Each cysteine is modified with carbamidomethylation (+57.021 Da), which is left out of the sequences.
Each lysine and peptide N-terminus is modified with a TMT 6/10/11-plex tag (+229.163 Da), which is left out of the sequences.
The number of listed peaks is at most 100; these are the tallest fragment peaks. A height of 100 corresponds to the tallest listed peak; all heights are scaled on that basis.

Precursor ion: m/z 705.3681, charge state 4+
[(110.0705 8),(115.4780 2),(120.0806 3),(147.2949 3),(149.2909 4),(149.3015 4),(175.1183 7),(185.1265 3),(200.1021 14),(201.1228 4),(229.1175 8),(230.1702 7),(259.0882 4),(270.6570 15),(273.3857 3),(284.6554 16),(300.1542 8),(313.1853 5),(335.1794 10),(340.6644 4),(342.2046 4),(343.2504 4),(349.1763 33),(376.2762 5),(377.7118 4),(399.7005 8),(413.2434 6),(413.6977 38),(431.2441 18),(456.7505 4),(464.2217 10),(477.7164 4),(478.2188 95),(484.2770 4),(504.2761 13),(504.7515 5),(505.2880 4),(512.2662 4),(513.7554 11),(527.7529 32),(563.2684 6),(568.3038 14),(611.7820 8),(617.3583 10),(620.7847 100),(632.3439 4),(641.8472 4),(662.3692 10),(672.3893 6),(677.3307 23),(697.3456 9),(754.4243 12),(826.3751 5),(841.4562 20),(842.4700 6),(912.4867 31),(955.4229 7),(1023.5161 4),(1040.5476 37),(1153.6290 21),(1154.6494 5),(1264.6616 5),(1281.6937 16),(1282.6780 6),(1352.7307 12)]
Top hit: SNHEEEVADLLAQIQASHITVER [very strong, 99%]
Molecular formula: C117[13C]4H197N34[15N]O42
Explained intensity: 82%
Bonds covered: 19 of 22
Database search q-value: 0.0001
Neutral mass: 2817.443 Da
Stretches of unproven order: S1-N2, T20-E22
Fragment ions:
- 175.1183: y1
- 504.2761: y4
- 617.3583: y5
- 754.4243: y6
- 377.7118: y6^2+
- 841.4562: y7
- 912.4867: y8
- 456.7505: y8^2+
- 1040.5476: y9
- 1153.6290: y10
- 1281.6937: y11
- 1352.7307: y12
- 431.2441: b2
- 568.3038: b3
- 284.6554: b3^2+
- 697.3456: b4
- 349.1763: b4^2+
- 413.6977: b5^2+
- 955.4229: b6
- 478.2188: b6^2+
- 527.7529: b7^2+
- 563.2684: b8^2+
- 620.7847: b9^2+
- 677.3307: b10^2+
- 1023.5161: y9-NH3
- 512.2662: y9-NH3^2+
- 1264.6616: y11-NH3
- 632.3439: y11-H2O^2+
- 340.6644: b4-NH3^2+
- 611.7820: b9-H2O^2+
- 185.1265: internal LA
- 200.1021: internal AQ
- 201.1228: internal TV
- 229.1175: internal EV
- 300.1542: internal EVA
- 313.1853: internal LAQ
- 342.2046: internal DLL
- 110.0705: Imm-H
- 230.1702: cleaved tag

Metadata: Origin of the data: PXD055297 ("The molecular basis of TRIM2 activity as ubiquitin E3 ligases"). Organisms in this study: Homo sapiens and Mus musculus. Conditions of this sample: method: TMT isobaric labelling, high pH reversed-phase fractionation, nanoLC-MS/MS DDA; fraction: fraction 11. The peptides result from digestion with trypsin. Acquired with HCD fragmentation.